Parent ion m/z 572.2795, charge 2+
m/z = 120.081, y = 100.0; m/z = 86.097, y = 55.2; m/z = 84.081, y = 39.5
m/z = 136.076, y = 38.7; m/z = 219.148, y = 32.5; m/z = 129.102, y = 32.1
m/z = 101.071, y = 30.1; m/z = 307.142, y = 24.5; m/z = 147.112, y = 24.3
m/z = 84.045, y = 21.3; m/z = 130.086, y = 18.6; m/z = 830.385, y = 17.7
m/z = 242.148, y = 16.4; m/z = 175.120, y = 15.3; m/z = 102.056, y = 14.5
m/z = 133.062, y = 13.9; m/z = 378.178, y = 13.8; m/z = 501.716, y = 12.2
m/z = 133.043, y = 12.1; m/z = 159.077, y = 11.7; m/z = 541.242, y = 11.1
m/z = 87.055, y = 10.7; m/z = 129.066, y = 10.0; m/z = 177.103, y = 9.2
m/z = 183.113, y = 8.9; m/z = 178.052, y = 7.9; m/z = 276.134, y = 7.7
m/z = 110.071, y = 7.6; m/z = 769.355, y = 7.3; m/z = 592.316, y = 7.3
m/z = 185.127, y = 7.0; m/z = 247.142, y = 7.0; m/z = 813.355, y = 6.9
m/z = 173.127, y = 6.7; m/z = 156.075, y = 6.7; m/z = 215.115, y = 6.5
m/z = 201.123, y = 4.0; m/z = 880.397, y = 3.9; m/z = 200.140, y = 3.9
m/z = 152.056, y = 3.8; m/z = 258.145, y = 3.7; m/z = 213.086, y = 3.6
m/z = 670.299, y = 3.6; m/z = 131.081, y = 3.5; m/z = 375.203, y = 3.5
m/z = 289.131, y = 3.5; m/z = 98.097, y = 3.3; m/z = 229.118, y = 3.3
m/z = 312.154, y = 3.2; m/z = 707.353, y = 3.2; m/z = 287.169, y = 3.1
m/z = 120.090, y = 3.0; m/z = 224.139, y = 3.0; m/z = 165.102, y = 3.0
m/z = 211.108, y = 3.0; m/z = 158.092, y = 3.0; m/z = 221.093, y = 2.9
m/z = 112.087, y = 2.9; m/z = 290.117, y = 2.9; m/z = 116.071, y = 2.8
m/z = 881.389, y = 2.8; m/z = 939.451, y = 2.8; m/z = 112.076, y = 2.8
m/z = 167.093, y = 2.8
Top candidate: VFQVEYAC(cam)K (prob. 99%)
Elemental formula: C52H78N12O15S
Theoretical neutral mass: 1142.5430 Da
Explained intensity: 58%
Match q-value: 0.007
Protein: Proteasome alpha 7 subunit (Tb03.27F10.710, D6XCY8)
Observed mass: 1142.544 Da
Matched peaks:
147.11  y1+
307.14  y2+
378.18  y3+
541.24  y4+
769.36  y6+
247.14  b2+
375.20  b3+
129.10  y1-H2O+
130.09  y1-NH3+
289.13  y2-H2O+
290.12  y2-NH3+
880.40  y7-NH3+
219.15  a2+
84.05  imm(E-H2O)
84.08  imm(K-NH3)
101.07  imm(Q)
102.06  imm(E)
120.08  imm(F)
133.04  imm(C(cam))
136.08  imm(Y)

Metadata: Sample origin: Trypanosoma brucei. Conditions of this sample: material: culture supernatant (released proteins); medium: Creek's Minimal Medium without serum; time: stumpy form; extract: acetone-precipitated protein, in-gel trypsin digest. Proteolysis: trypsin. Instrument of acquisition: Q Exactive.